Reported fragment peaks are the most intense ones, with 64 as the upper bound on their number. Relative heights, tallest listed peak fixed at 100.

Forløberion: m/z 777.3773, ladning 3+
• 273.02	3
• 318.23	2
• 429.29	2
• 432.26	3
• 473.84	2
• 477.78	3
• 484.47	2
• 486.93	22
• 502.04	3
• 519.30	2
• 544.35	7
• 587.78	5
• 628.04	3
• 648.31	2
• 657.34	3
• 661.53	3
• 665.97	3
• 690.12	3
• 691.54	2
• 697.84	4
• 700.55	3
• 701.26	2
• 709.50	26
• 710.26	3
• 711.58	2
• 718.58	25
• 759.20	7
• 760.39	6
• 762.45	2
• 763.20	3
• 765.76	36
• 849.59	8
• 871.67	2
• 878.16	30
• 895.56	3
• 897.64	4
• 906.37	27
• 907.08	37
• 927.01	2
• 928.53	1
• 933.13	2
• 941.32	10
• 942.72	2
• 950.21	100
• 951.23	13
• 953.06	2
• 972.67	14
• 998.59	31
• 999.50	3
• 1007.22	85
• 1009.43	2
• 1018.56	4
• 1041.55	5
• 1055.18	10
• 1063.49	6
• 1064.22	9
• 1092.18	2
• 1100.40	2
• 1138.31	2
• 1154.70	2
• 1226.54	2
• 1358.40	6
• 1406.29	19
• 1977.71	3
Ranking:
1. GFLNSGGFDGGFSN[Deamidated]GGLNTGGLKR | probable
Molecular formula: C101H152N30O34 | Calculated mass: 2329.1087 Da | Share of listed intensity explained: 61% | Source protein: Uncharacterized protein (NPIL_72661, A0A8X6MMH5) | Neutral mass: 2329.110 Da | Order taken from the database: G1-F2, F8-D9, G15-R24
Peak labels: {"318.23": "b3", "432.26": "b4", "486.93": "y10^2", "519.30": "b5", "544.35": "y11^2", "587.78": "y12^2", "661.53": "y13^2", "690.12": "y14^2", "709.50": "y22^3 or y15-H2O^2", "718.58": "y15^2", "763.20": "b8-NH3", "849.59": "y17^2", "878.16": "y18^2", "895.56": "b9", "906.37": "y19^2", "941.32": "y20-H2O^2 or y20-NH3^2", "950.21": "y20^2", "972.67": "y10", "1007.22": "y21^2", "1009.43": "b11", "1063.49": "y22^2", "1358.40": "b14"}

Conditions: Sample from Nephila pilipes. For digestion, trypsin was used. Mass spectrometer used: LTQ Orbitrap. Fragment masses are of low resolution, good to about 0.5 m/z.